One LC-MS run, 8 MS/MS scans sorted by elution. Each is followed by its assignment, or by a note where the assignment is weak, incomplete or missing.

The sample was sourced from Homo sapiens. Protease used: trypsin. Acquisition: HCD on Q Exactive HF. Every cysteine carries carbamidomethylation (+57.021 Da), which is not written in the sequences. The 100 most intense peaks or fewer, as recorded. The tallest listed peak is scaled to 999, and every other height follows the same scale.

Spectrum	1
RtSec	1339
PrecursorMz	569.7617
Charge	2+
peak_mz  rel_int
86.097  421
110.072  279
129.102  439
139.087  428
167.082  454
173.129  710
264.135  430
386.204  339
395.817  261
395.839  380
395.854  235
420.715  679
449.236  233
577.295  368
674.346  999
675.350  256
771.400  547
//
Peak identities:
449.236 → y4+
577.295 → y5+ +Q
674.346 → y6+ +P
771.400 → y7+ +P
386.204 → y7++
129.102 → y1-H2O+
420.715 → y8-H3PO4++
173.129 → a2+
86.097 → imm L/I
675.350 → y6+ M+1
Suggested sequence: SLS(ph)PPQSQSK (prob. 0.95)
Error: +1.9 ppm | Bonds covered: 4 of 9 | Residues the ladder does not order: S1-S3, S7-K10

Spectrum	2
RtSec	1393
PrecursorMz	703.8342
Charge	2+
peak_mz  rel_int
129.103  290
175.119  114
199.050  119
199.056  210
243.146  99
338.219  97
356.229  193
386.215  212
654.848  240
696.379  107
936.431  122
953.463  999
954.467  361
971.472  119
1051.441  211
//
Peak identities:
175.119 → y1+ +R
386.215 → y3+ +PN
1051.441 → y9+
243.146 → b2+ +KN
356.229 → b3+ +I
696.379 → y7-H3PO4+
953.463 → y9-H3PO4+
338.219 → b3-H2O+
654.848 → prec-H3PO4++
954.467 → y9-H3PO4+ M+1
Suggested sequence: KNIPCAAVS(ph)PNR (prob. 0.90)
Error: +0.1 ppm | Bonds covered: 4 of 11 | Residues the ladder does not order: K1-N2, P4-S9, P10-N11

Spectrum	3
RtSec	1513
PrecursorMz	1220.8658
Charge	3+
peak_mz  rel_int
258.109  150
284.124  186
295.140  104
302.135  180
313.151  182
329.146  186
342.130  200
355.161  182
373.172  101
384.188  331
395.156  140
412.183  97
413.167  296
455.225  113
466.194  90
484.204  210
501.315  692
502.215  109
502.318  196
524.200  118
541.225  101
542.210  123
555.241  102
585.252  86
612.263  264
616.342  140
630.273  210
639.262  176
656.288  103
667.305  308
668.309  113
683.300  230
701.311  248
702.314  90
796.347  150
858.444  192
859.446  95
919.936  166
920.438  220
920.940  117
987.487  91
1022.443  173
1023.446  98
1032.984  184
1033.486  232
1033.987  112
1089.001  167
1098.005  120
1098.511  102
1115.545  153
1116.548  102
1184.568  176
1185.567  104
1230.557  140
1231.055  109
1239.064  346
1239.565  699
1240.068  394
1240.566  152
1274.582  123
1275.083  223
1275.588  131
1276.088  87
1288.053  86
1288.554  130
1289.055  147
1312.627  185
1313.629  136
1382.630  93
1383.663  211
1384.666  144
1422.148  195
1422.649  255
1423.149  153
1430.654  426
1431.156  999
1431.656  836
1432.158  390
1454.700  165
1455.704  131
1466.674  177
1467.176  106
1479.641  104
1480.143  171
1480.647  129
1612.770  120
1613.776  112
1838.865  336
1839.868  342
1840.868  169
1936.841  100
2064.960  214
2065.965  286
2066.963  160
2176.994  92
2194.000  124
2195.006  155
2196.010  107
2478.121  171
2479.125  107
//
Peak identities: -
Suggested sequence: no confident match

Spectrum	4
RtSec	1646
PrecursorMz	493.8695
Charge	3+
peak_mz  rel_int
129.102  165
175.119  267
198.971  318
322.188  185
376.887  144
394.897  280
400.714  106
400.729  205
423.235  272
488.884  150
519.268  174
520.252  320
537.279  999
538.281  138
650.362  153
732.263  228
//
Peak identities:
175.119 → y1+ +R
322.188 → y2+ +F
423.235 → y3+ +T
537.279 → y4+ +N
650.362 → y5+ +L
519.268 → y4-H2O+
520.252 → y4-NH3+
732.263 → b7-H3PO4+
538.281 → y4+ M+1
Suggested sequence: SKS(ph)CDDGLNTFR (prob. 0.50); or S(ph)KSCDDGLNTFR (prob. 0.40)
The peaks do not settle the modification site.

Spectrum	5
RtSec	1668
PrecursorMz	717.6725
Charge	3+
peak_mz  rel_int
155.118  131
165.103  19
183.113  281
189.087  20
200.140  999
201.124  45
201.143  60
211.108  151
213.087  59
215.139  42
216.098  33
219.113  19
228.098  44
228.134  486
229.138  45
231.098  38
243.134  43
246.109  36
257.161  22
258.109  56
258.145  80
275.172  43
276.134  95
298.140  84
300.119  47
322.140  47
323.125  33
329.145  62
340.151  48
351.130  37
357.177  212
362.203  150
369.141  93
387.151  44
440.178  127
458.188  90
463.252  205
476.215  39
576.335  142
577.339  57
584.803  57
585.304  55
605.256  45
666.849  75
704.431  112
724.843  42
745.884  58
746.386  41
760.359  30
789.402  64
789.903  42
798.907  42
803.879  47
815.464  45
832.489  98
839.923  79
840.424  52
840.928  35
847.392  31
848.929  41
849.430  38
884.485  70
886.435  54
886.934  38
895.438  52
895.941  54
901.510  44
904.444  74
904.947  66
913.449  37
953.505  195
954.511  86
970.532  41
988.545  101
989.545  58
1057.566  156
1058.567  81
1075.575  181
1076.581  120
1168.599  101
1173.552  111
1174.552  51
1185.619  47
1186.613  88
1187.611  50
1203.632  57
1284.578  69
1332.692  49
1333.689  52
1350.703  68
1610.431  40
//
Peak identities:
275.172 → y2+ +QK
362.203 → y3+ +S
463.252 → y4+ +T
576.335 → y5+ +L
704.431 → y6+ +K
832.489 → y7+ +Q
1173.552 → y10+ +SSS(ph)
724.843 → y12++ +FQ
760.359 → y13++ +A
803.879 → y14++ +S
847.392 → y15++ +S
228.134 → b2+ +NL
357.177 → b3+ +E
257.161 → y2-H2O+
258.145 → y2-NH3+
815.464 → y7-NH3+
901.510 → y8-H3PO4+
988.545 → y9-H3PO4+
1075.575 → y10-H3PO4+
1203.632 → y11-H3PO4+
1284.578 → y11-NH3+
1350.703 → y12-H3PO4+
848.929 → y16-H3PO4++
913.449 → y17-H3PO4++
211.108 → b2-NH3+
340.151 → b3-NH3+
200.140 → a2+
189.087 → int. TS
213.087 → int. ET-H2O
215.139 → int. LT
216.098 → int. QS
219.113 → int. AF
228.098 → int. SSA-H2O
231.098 → int. ET
243.134 → int. LE
246.109 → int. SSA
276.134 → int. FQ
201.143 → a2+ M+1
229.138 → b2+ M+1
577.339 → y5+ M+1
849.430 → y16-H3PO4++ M+1
989.545 → y9-H3PO4+ M+1
1076.581 → y10-H3PO4+ M+1
1174.552 → y10+ M+1
Suggested sequence: NLETSSAFQSSS(ph)QKLTSQK (prob. 0.75); or NLETSSAFQSS(ph)SQKLTSQK (prob. 0.20); or NLETSSAFQS(ph)SSQKLTSQK (prob. 0.05)
The peaks do not settle the modification site.

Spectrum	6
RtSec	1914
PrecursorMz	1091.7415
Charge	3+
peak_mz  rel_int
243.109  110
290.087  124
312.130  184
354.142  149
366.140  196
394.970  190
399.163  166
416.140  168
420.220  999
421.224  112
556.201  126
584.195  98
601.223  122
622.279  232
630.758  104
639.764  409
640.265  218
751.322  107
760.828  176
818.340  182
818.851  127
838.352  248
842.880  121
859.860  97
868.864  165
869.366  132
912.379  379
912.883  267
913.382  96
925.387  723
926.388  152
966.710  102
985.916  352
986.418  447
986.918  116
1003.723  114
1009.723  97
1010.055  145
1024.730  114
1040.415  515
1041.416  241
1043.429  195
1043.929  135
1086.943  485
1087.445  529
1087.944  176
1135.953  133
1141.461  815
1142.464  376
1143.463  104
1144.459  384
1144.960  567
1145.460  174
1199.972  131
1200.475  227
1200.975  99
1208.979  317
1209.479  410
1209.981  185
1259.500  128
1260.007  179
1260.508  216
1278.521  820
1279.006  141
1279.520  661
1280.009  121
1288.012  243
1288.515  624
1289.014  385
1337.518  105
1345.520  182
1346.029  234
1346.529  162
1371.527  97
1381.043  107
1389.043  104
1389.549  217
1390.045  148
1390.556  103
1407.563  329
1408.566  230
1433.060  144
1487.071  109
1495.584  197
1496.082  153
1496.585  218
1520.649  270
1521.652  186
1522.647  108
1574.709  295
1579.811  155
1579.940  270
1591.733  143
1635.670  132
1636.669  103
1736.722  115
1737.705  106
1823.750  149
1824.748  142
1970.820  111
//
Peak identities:
420.220 → y4+
622.279 → y6+ +SD
751.322 → y7+ +E
838.352 → y8+ +S
925.387 → y9+ +S
1040.415 → y10+ +D
1141.461 → y11+ +T
1278.521 → y12+ +H
639.764 → y12++
1407.563 → y13+ +E
1520.649 → y14+ +L
760.828 → y14++
1635.670 → y15+ +D
818.340 → y15++
1736.722 → y16+ +T
868.864 → y16++
1823.750 → y17+ +S
912.379 → y17++
1970.820 → y18+ +F
985.916 → y18++
1043.429 → y19++ +D
1086.943 → y20++ +S
1144.459 → y21++ +D
1208.979 → y22++ +E
1259.500 → y23++ +T
1288.012 → y24++ +G
1345.520 → y25++ +D
1389.043 → y26++ +S
243.109 → b3+ +NAG
630.758 → y12-H2O++
1389.549 → y13-H2O+
859.860 → y16-H2O++
1135.953 → y21-NH3++
1199.972 → y22-H2O++
1200.475 → y22-NH3++
1279.006 → y24-H2O++
1495.584 → y29-H3PO4++
312.130 → b4-H3PO4+
399.163 → b5-H3PO4+
601.223 → b7-H3PO4+
354.142 → int. HTD
421.224 → y4+ M+1
640.265 → y12++ M+1
869.366 → y16++ M+1
912.883 → y17++ M+1
913.382 → y17++ M+2
926.388 → y9+ M+1
986.418 → y18++ M+1
986.918 → y18++ M+2
1041.416 → y10+ M+1
1043.929 → y19++ M+1
1087.445 → y20++ M+1
1087.944 → y20++ M+2
1142.464 → y11+ M+1
1143.463 → y11+ M+2
1144.960 → y21++ M+1
1145.460 → y21++ M+2
1200.975 → y22-NH3++ M+1
1209.479 → y22++ M+1
1209.981 → y22++ M+2
1260.007 → y23++ M+1
1260.508 → y23++ M+2
1279.520 → y12+ M+1
1288.515 → y24++ M+1
1289.014 → y24++ M+2
1346.029 → y25++ M+1
1346.529 → y25++ M+2
1390.556 → y13-H2O+ M+1
1408.566 → y13+ M+1
1496.082 → y29-H3PO4++ M+1
1496.585 → y29-H3PO4++ M+2
1521.652 → y14+ M+1
1522.647 → y14+ M+2
1636.669 → y15+ M+1
1824.748 → y17+ M+1
Suggested sequence: NAGS(ph)SSDGTEDSDFSTDLEHTDSSESDGTSR (prob. 0.70); or NAGSS(ph)SDGTEDSDFSTDLEHTDSSESDGTSR (prob. 0.25)
The peaks do not settle the modification site.

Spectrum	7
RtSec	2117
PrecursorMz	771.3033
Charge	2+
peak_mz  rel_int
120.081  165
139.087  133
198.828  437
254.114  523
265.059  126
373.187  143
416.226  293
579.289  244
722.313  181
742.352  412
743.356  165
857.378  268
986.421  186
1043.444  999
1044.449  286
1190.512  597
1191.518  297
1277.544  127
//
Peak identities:
416.226 → y4+
579.289 → y5+ +Y
742.352 → y6+ +Y
857.378 → y7+ +D
986.421 → y8+ +E
1043.444 → y9+ +G
1190.512 → y10+ +F
1277.544 → y11+ +S
265.059 → b2+ +S(ph)P
254.114 → b3-H3PO4+
722.313 → prec-H3PO4++
120.081 → imm F
743.356 → y6+ M+1
1044.449 → y9+ M+1
1191.518 → y10+ M+1
Suggested sequence: S(ph)PSFGEDYYGPSR (prob. 0.99)
Error: +3.2 ppm | Bonds covered: 8 of 12 | Residues the ladder does not order: S1-P2, G10-R13

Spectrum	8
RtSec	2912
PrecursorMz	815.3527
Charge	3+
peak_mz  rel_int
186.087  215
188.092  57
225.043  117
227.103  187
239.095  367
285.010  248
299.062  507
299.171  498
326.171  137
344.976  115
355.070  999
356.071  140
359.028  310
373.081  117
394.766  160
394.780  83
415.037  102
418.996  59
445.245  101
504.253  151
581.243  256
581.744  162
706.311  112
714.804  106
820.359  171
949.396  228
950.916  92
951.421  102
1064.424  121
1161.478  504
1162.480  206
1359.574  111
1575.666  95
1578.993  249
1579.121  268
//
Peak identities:
504.253 → y4+
706.311 → y6+ +SD
820.359 → y7+ +N
949.396 → y8+ +E
1064.424 → y9+ +D
1161.478 → y10+ +P
581.243 → y10++
1359.574 → y12+ +PT
186.087 → b2+ +NA
299.171 → b3+ +L
714.804 → y13-H3PO4++
1575.666 → y14-H3PO4+
950.916 → y17-H3PO4++
326.171 → int. PEV
581.744 → y10++ M+1
951.421 → y17-H3PO4++ M+1
1162.480 → y10+ M+1
Suggested sequence: NALFPEVFS(ph)PTPDENSDQNSR (prob. 0.95)
Error: +1.4 ppm | Bonds covered: 9 of 20 | Residues the ladder does not order: N1-A2, F4-S9, P10-T11, S16-D17, Q18-R21